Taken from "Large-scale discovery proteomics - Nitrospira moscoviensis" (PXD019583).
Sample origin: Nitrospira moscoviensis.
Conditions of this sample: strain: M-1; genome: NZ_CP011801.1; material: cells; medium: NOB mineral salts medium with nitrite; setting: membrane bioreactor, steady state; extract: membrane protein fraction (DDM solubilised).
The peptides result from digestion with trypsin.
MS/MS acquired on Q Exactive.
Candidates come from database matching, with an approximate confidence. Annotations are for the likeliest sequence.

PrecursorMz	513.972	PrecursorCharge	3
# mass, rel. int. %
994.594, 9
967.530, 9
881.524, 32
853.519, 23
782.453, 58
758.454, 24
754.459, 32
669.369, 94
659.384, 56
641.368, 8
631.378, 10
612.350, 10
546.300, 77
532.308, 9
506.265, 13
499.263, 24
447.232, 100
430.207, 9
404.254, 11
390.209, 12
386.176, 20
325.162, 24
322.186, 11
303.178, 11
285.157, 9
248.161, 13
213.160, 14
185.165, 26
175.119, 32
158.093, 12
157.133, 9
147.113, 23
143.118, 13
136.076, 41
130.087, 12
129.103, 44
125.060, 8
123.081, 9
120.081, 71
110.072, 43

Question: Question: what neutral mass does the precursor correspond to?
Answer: 1538.894 Da [(m/z − 1.00728) × 3].

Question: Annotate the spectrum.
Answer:
| m/z | ion |
|---|---|
| 175.119 | y1 |
| 303.178 | y3 |
| 390.209 | y4 |
| 447.232 | y5 |
| 546.300 | y6 |
| 659.384 | y7 |
| 758.454 | y8 |
| 386.176 | b4 |
| 499.263 | b5 |
| 612.350 | b6 |
| 669.369 | b7 |
| 782.453 | b8 |
| 881.524 | b9 |
| 158.093 | y1-NH3 |
| 430.207 | y5-NH3 |
| 641.368 | y7-H2O |
| 853.519 | y9-H2O |
| 754.459 | a8 |
| 185.165 | int IV-CO |
| 213.160 | int IV |

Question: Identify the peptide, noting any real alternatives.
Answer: RGGDLIGIVLVGSGAR [very strong, 99%]
Likely co-fragmented peptide: ALHGLVRAELNNMVQGVTK [z=4] - y1 147.113, y2 248.161, b3 322.186, y4 404.254, y5 532.308, y6 631.378